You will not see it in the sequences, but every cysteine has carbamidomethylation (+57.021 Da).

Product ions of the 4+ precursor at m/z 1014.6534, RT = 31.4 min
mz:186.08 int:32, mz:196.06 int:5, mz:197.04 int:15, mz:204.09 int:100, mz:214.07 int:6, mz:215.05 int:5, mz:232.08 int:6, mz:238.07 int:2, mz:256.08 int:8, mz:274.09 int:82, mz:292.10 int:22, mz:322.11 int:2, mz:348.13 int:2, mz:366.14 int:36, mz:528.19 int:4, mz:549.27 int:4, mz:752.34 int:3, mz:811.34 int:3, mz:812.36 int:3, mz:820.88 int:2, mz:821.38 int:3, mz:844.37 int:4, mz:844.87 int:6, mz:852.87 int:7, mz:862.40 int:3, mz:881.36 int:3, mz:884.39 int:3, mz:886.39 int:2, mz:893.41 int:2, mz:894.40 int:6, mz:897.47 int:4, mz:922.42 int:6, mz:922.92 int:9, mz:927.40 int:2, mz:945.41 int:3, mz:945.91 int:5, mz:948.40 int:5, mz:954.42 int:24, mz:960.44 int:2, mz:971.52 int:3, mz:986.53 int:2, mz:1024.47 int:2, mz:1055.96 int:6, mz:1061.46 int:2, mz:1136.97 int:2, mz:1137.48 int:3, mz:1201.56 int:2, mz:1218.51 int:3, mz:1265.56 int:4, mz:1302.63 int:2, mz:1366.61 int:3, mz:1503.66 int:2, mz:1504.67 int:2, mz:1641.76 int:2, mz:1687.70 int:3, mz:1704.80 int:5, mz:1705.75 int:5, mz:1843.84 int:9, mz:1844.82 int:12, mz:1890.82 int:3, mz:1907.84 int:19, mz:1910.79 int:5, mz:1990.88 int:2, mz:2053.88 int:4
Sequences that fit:
1. SN[Glycan:HexNAc4Hex5Fuc1NeuAc2]HTGFLHM[Oxidation]DCEIK (confidence 0.90)
Elemental formula: C161H255N27O89S2 | Precursor error: +3.6 ppm | Share of listed intensity explained: 69% | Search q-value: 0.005 | Species: Homo sapiens
Peak annotations: HexNAc-H2O oxonium (186.08) | HexNAc oxonium (204.09) | NeuAc-H2O oxonium (274.09) | NeuAc oxonium (292.10) | b3-NH3 (322.11) | HexHexNAc oxonium (366.14) | Hex2HexNAc oxonium (528.19) | y4 (549.27) | y12 2+ (752.34) | y6 (811.34) | Y0 2+ (852.87) | y7-CH4SO (884.39) | y7 (948.40) | Y1 2+ (954.42) | Y2 2+ (1055.96) | y8 (1061.46) | Y3 2+ (1136.97) | Y3 2+ isotope (1137.48) | y10-CH4SO (1201.56) | y10 (1265.56) | y11 (1366.61) | y12 (1503.66) | y12 isotope (1504.67) | Y1 (1907.84) | Y1+Fuc (2053.88)

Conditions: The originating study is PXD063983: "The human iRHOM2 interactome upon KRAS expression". Sampled organism(s): Homo sapiens. Sample conditions: material: cells (anti-HA immunoprecipitate); genotype: HA-iRhom2 wild type; treatment: GFP control; medium: DMEM high glucose with 10% FBS; extract: anti-HA pull-down, on-bead tryptic digest. Enzyme used for proteolysis: trypsin. Spectra were recorded on Q Exactive using HCD fragmentation.